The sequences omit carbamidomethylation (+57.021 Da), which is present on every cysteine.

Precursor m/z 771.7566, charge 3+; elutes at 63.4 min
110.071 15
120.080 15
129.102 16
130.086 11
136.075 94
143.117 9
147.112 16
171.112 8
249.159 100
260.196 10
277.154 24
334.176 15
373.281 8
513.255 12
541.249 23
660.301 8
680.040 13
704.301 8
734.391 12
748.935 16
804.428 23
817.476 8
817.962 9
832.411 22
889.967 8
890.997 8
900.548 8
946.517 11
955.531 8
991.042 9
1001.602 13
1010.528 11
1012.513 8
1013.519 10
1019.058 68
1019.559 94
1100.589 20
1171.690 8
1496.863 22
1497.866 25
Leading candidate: LYGAQFHPEVGLTENGKVILK
ID confidence: 0.99
Mods: none
Molecular formula: C107H169N27O30
Theoretical neutral mass: 2312.2529 Da
Precursor mass error: -2.1 ppm
Share of listed intensity explained: 77%
Protein: GMP synthase [glutamine-hydrolyzing] (GMPS, P49915)
Species: Homo sapiens
Order not fixed by the main ion series: A4-Q5, F6-H7, P8-V10, G11-L12, E14-V18
Labelled peaks: 110.071 imm. H | 120.080 imm. F | 129.102 y1-H2O | 130.086 y1-NH3 | 136.075 imm. Y | 143.117 int(GL-CO) | 147.112 y1 | 171.112 int(GL) | 249.159 a2 | 260.196 y2 | 277.154 b2 | 334.176 b3 | 373.281 y3 | 748.935 y14 2+ | 890.997 y16 2+ | 900.548 y8 | 946.517 y17-NH3 2+ | 1001.602 y9 | 1019.058 y19 2+ | 1019.559 y19 2+ isotope | 1100.589 y20 2+ | 1171.690 y11 | 1496.863 y14 | 1497.866 y14 isotope

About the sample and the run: Species sampled: Homo sapiens. The sample: extract: whole proteome; method: triplex SILAC (light/medium/heavy), basic reversed-phase fractionation, Q Exactive; silac mix: light lenalidomide 1 uM, medium lenalidomide 10 uM, heavy DMSO; fraction: 16. Protein cleavage by trypsin. The technique used to fragment the peptides was HCD.